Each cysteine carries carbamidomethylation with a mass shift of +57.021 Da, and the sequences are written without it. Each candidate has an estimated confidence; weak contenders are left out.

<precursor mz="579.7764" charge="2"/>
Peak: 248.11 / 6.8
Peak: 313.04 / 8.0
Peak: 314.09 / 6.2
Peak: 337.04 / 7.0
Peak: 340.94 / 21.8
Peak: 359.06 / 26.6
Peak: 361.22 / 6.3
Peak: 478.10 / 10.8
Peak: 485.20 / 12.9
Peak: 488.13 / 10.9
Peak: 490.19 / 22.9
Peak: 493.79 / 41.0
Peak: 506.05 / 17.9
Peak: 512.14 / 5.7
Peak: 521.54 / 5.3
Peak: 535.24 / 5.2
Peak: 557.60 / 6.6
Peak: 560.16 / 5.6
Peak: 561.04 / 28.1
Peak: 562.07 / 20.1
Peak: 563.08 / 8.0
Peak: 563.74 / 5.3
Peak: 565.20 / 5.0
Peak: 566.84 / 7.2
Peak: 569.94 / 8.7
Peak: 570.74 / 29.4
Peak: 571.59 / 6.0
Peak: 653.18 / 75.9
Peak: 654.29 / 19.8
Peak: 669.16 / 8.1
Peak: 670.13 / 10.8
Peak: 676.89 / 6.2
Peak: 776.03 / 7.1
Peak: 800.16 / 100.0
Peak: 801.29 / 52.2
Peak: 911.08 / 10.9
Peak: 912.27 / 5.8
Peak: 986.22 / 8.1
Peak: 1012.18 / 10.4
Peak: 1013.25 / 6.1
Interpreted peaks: 248.11 y2+ | 340.94 b3-H2O+ | 359.06 b3+ | 361.22 y3+ | 478.10 a4+ | 488.13 b4-H2O+ | 490.19 y4+ | 493.79 y7++ | 506.05 b4+ | 570.74 precursor-H2O++ | 653.18 y5+ | 654.29 y5+ iso1 | 669.16 b5+ | 800.16 y6+ | 801.29 y6+ iso1 | 911.08 b7+ | 912.27 b7+ iso1 | 986.22 y7+ | 1012.18 b8+ | 1013.25 b8+ iso1
Peptide: N[Deamidated]GWFYELTK
Certainty: almost certain
Other contenders: none found
PTMs: deamidation on N1; Molecular formula: C56H75N11O16; Calculated mass: 1157.5393 Da; Matched intensity: 74%; Bonds covered: 7 of 8; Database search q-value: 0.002; From protein: Uncharacterized protein (KP509_06G037500, A0A8T2UM20); Location: 271-279; Organism: Ceratopteris richardii; Observed mass: 1157.538 Da; Residues whose order the peaks leave open: N1-G2

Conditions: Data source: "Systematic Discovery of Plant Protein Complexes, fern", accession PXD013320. The sample derives from Ceratopteris richardii. Conditions of this sample: run type: fraction series; material: frond extract; extract: native extract, size exclusion chromatography. The digest was prepared with trypsin. The mass spectrometer was Orbitrap Fusion. Low-resolution MS/MS; allow 0.5 m/z on fragment masses.